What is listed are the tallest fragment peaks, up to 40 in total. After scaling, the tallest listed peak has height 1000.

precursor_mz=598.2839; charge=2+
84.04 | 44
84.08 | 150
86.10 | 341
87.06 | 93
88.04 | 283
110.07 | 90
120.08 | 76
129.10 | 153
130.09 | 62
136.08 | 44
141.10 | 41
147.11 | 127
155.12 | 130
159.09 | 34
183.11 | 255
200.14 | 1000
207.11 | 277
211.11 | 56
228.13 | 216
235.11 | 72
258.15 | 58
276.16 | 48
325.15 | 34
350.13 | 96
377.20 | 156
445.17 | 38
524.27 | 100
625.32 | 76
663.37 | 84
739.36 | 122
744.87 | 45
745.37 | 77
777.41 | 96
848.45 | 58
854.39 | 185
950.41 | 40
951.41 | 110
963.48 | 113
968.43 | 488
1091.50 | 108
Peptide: NLNDNTFTEK (almost certain)
Modified residues: none; Calculated monoisotopic mass: 1194.5517 Da; Mass error: +1.3 ppm; Explained intensity: 71%; Cleavages seen: 8 of 9; Organism: Homo sapiens
Fragment matches:
y(1): 147.11
y(2): 276.16
y(3): 377.20
y(4): 524.27
y(5): 625.32
y(6): 739.36
y(7): 854.39
y(8): 968.43
b(2): 228.13
y(1)-H2O: 129.10
y(1)-NH3: 130.09
y(2)-H2O: 258.15
y(8)-H2O: 950.41
y(8)-NH3: 951.41
b(2)-NH3: 211.11
b(3)-NH3: 325.15
a(1): 87.06
a(2): 200.14
int(NDNT): 445.17
imm(E-H2O): 84.04
imm(K-NH3): 84.08
imm(L/I): 86.10
imm(D): 88.04
imm(F): 120.08

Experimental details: Derived from Homo sapiens. Sample conditions: strain: U2OS; treatment: untreated; time: 0 h; extract: His10-SUMO-2 conjugate purification (denaturing). Fragmentation used: HCD.